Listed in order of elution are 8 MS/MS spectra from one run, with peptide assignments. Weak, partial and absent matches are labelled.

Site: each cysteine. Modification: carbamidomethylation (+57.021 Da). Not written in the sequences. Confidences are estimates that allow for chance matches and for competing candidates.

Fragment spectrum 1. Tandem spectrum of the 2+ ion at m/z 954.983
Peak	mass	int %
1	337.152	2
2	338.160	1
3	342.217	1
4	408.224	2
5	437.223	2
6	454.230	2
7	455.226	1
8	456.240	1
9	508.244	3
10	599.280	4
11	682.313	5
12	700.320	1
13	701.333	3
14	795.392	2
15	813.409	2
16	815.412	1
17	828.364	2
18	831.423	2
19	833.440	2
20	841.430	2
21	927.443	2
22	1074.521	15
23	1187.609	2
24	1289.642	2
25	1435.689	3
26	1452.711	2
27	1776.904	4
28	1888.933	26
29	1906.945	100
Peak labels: 815.41 (b7-H2O)
Best match: MKETQKSIYYITGESK selected as M+3
Assignment confidence: 0.45
Also possible: MKETQ[Deamidated]KSIYYITGESK selected as M+2, probability 0.10; anything else, probability 0.45
Deamidation and a 13C precursor both add about 1 Da.
Observed mass: 1907.951 Da (M+3 peak)

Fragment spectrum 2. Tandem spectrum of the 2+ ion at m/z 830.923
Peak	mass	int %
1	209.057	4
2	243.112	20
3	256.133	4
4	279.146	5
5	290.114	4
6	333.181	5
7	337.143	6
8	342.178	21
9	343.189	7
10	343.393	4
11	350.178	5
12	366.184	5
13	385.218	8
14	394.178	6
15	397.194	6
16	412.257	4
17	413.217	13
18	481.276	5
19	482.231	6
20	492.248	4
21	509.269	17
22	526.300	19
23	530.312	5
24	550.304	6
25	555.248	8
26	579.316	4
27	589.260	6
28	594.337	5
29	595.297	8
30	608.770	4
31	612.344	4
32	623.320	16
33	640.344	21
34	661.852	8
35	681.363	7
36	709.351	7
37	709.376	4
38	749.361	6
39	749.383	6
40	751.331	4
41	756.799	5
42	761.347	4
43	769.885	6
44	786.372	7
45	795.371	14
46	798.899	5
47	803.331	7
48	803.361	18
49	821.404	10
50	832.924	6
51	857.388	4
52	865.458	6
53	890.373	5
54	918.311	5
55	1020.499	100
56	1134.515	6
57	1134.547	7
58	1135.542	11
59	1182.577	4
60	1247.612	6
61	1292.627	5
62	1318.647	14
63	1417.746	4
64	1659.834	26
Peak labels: 333.18 (y3), 579.32 (y5), 1020.50 (y9), 1134.55 (y10), 1247.61 (y11), 1318.65 (y12), 1417.75 (y13), 709.38 (y13++), 243.11 (b2), 342.18 (b3), 413.22 (b4), 526.30 (b5), 640.34 (b6), 509.27 (b5-NH3), 623.32 (b6-NH3), 385.22 (a4), 821.40 (parent-H2O++), 1659.83 (parent), 412.26 (internal QVAL), 1135.54 (y10 M+1)
Best match: NQVALNPQ[Deamidated]NTVFDAK selected as M+1
Assignment confidence: 0.90
Also possible: -
Modifications: deamidation on Q8
Chemical formula: C72H114N20O25
Calculated monoisotopic mass: 1658.8264 Da
Observed mass: 1659.831 Da (M+1 peak)

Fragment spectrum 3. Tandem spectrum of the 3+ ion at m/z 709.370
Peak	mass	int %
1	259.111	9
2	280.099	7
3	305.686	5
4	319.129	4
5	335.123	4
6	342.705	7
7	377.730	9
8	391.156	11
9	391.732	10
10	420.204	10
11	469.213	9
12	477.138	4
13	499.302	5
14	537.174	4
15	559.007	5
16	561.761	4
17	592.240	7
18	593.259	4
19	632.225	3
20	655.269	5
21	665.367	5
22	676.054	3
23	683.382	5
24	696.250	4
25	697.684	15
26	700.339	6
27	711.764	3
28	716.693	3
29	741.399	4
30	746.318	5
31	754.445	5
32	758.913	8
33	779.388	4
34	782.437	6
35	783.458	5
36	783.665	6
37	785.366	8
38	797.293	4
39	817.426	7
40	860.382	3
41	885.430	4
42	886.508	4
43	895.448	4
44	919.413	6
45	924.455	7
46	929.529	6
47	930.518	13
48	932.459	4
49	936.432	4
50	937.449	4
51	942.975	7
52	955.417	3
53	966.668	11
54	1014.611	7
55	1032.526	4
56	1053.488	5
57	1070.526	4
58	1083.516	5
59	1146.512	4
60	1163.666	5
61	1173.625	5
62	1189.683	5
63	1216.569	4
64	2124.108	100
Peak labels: 469.21 (y8++), 885.43 (y16++), 499.30 (b5), 683.38 (b7), 782.44 (b8), 391.73 (b8++), 929.53 (b9), 1189.68 (b11), 919.41 (y8-H2O), 665.37 (b7-H2O)
Best match: RTVAAPSVFIFPPSDEQLK with an aluminium ion in place of three protons (+23.958 Da) (unlocalised)
Assignment confidence: 0.40
Also possible: anything else, probability 0.60
Observed mass: 2125.088 Da

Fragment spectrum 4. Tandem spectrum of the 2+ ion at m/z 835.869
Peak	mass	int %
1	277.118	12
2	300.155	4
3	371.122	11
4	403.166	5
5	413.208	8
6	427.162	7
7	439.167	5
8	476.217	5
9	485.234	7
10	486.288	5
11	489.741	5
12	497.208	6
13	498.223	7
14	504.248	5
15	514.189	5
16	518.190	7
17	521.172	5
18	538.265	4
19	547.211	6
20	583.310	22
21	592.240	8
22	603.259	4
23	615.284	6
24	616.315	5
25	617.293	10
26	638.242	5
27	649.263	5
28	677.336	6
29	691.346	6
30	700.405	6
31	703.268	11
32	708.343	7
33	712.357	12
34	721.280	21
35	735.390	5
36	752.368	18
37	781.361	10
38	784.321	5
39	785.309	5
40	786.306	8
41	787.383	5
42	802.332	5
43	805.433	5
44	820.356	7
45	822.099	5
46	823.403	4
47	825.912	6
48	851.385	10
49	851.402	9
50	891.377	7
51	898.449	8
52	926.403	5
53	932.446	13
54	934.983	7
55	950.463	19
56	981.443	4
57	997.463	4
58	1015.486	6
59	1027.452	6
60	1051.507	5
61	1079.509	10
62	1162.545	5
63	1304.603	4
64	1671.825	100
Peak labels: 277.12 (y3), 592.24 (y5), 721.28 (y6), 820.36 (y7), 891.38 (y8), 851.39 (b8), 950.46 (b9), 1079.51 (b10), 703.27 (y6-H2O), 802.33 (y7-H2O), 649.26 (b6-H2O), 932.45 (b9-H2O), 823.40 (a8), 1051.51 (a10), 300.16 (internal DIA), 583.31 (internal PSDIAV)
Best match: GFYPSDIAVEWESNG
Assignment confidence: 0.90
Also possible: -
Modifications: none
Chemical formula: C76H103N17O26
Calculated monoisotopic mass: 1669.7260 Da
Observed mass: 1669.723 Da
Peptide ends: one end was not made by the enzyme

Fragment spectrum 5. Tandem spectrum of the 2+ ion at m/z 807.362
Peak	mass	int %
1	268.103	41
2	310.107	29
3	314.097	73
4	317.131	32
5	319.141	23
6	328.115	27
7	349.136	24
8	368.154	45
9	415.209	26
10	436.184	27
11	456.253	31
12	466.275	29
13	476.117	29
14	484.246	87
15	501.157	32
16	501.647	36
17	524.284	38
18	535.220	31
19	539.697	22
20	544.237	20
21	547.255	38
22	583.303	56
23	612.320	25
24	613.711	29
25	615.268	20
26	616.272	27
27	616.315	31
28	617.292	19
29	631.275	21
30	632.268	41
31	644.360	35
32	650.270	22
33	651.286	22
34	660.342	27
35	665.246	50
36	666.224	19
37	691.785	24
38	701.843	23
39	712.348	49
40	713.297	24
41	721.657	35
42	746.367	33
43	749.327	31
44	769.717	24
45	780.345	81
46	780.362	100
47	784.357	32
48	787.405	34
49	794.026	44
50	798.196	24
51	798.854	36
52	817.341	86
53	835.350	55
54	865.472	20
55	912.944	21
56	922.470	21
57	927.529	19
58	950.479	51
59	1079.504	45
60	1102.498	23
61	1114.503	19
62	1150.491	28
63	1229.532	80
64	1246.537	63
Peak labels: 349.14 (y3), 535.22 (y4), 1246.54 (y11), 368.15 (b3), 780.36 (b7), 950.48 (b9), 1079.50 (b10), 817.34 (y7-NH3), 1229.53 (y11-NH3), 922.47 (a9), 798.85 (parent-NH3++), 544.24 (internal VEWE)
Best match: GFYPSDIAVEWESN
Assignment confidence: 0.60
Also possible: anything else, probability 0.40
Observed mass: 1612.709 Da

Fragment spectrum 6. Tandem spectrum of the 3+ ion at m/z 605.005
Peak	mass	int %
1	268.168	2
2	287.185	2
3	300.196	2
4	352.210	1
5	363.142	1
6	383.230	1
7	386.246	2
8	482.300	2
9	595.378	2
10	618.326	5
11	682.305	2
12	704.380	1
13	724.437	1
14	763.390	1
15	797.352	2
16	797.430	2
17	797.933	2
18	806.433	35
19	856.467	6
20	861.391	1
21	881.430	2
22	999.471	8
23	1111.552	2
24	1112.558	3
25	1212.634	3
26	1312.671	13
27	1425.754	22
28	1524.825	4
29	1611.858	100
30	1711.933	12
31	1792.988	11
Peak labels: nothing assigned
Best match: no confident match
Observed mass: 1811.993 Da

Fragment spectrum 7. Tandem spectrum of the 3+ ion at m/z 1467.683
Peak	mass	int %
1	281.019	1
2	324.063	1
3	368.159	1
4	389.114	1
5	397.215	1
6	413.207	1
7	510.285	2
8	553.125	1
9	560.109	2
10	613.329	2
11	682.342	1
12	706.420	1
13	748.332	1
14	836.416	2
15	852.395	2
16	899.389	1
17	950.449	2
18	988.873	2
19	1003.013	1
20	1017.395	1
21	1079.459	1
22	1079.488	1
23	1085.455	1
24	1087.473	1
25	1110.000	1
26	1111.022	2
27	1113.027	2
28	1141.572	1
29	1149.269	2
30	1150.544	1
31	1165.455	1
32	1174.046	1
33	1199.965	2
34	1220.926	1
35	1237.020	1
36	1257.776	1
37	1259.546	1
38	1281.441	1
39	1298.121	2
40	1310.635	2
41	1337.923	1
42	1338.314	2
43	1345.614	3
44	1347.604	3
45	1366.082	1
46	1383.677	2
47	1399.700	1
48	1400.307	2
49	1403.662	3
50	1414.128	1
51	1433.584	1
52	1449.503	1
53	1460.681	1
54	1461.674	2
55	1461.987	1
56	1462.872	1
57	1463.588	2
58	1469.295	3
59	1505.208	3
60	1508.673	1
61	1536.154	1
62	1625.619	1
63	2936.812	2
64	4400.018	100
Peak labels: 397.22 (y3), 510.29 (y4), 1150.54 (y10), 836.42 (y15++), 1310.64 (y23++), 1460.68 (y26++), 368.16 (b3), 950.45 (b9), 1079.49 (b10), 1414.13 (b25++), 1461.67 (parent-H2O+++), 1461.99 (parent-NH3+++)
Best match: GFYPSDIAVEWESN[Deamidated]GQPENN[Deamidated]YKTTPPVLDSDGSFFLYSK
Assignment confidence: 0.25
Also possible: GFYPSDIAVEWESN[Deamidated]GQPEN[Deamidated]NYKTTPPVLDSDGSFFLYSK, probability 0.25; GFYPSDIAVEWESNGQ[Deamidated]PENN[Deamidated]YKTTPPVLDSDGSFFLYSK, probability 0.15; GFYPSDIAVEWESNGQ[Deamidated]PEN[Deamidated]NYKTTPPVLDSDGSFFLYSK, probability 0.15; anything else, probability 0.20
The peaks do not settle the modification site.
Observed mass: 4400.027 Da

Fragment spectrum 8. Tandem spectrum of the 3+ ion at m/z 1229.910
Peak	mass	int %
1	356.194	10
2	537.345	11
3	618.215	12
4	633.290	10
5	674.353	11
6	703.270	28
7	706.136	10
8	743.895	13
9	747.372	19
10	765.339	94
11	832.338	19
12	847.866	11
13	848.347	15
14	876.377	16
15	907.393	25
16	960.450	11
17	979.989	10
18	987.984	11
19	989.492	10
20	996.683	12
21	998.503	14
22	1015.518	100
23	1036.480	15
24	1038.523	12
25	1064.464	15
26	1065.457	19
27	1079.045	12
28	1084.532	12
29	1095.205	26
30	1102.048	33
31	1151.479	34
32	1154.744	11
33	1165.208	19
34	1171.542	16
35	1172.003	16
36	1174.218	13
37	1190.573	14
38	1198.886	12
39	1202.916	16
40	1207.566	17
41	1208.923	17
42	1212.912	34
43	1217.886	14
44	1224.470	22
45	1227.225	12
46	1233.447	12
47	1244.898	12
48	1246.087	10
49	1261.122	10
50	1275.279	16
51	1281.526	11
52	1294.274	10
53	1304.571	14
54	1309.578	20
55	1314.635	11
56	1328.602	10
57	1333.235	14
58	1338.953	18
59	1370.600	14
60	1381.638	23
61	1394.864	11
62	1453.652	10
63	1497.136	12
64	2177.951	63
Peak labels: 765.34 (y6), 1064.46 (y9), 1151.48 (y10), 847.87 (y14++), 2177.95 (y19), 1015.52 (b9), 674.35 (b12++), 876.38 (y7-NH3), 1328.60 (y23-NH3++), 998.50 (b9-NH3), 747.37 (b13-NH3++), 1038.52 (b19-NH3++)
Best match: NQVSLTCLVKGFYPSDIAVEWESNGQPEN[Deamidated]NYK
Assignment confidence: 0.20
Also possible: NQVSLTCLVKGFYPSDIAVEWESNGQPENN[Deamidated]YK, probability 0.15; anything else, probability 0.65
The peaks do not settle the modification site.
Observed mass: 3686.708 Da

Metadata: Proteolysis: trypsin. The peptides were measured on Q Exactive.